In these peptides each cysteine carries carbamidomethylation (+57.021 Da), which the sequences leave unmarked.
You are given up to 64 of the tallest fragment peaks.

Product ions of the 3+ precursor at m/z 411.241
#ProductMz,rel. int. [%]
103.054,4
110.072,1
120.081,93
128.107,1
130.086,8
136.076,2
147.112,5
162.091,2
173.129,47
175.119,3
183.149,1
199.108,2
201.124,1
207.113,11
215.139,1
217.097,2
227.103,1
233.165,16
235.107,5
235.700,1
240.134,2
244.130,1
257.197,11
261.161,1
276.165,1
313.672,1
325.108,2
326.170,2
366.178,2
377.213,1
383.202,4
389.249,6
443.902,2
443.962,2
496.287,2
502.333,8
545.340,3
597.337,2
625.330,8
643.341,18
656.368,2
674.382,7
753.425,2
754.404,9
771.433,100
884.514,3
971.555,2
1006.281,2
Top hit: LFSLPERLEK, probability 99%
Intensity explained: 81%
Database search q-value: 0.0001
Residues whose order the peaks leave open: L1-F2, R7-E9
Labelled peaks: 771.433 y6, 120.081 immonium F, 173.129 internal-SL-CO, 233.165 a2, 207.113 internal-FS-CO, 754.404 y6-NH3, 625.330 internal-PERLE, 130.086 y1-NH3, 674.382 y5, 147.112 y1, 235.107 internal-FS, 383.202 internal-PER, 884.514 y7, 545.340 y4, 199.108 internal-PE-CO, 971.555 y8, 753.425 y6-H2O, 656.368 y5-H2O, 496.287 internal-LPER, 217.097 internal-FS-H2O, 227.103 internal-PE, 201.124 internal-SL, 377.213 y6-H2O++, 261.161 b2

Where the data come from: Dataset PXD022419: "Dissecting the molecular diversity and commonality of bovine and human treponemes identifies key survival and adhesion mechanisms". Recorded for this sample: material: cell pellet. Proteins were proteolysed with trypsin. The instrument in this experiment was Q Exactive.